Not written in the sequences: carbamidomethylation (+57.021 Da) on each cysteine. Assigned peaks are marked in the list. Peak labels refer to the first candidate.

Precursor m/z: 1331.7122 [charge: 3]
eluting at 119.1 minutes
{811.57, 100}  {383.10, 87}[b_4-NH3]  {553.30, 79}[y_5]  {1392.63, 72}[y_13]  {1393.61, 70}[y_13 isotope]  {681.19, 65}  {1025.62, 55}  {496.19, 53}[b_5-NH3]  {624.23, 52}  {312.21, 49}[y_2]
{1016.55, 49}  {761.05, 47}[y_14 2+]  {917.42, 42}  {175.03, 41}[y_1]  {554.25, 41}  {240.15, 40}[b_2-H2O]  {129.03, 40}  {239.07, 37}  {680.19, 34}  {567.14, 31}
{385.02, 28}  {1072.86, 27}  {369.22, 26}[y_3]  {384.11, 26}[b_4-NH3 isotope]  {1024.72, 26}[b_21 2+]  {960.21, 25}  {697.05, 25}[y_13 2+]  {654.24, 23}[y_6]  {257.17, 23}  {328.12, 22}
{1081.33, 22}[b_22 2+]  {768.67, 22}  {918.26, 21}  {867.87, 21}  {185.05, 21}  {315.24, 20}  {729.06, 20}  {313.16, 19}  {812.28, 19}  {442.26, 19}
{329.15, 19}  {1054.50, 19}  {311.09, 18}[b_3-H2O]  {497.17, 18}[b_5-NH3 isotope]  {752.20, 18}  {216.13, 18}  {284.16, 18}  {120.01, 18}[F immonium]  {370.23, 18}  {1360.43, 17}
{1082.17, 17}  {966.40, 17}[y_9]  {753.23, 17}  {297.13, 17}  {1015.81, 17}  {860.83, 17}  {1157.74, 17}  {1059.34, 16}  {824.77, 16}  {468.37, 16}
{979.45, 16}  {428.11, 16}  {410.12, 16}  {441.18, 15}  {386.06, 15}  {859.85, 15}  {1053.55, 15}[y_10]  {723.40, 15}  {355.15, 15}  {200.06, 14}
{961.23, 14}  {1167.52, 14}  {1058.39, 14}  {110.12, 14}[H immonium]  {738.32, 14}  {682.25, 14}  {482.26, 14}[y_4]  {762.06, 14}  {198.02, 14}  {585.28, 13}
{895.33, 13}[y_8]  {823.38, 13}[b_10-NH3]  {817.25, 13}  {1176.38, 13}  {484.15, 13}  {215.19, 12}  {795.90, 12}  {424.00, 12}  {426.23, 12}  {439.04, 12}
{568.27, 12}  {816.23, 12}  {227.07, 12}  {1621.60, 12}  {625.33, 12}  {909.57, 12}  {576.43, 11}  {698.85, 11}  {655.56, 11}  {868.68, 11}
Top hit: QEAALGAGAAHSEALNFIVNT(-18.01)ILAQKPELSAQLTAIGHR
Match probability: 70%
Other candidates: another sequence or form (prob. 30%)
Observed mass: 3992.115 Da

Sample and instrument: Taxon: Salmonella phage SPN3US. Sample details: material: cells; medium: M9CA medium with glucose. Digest: trypsin. Instrument of acquisition: Orbitrap Fusion Lumos. Low-resolution MS/MS; allow 0.5 m/z on fragment masses.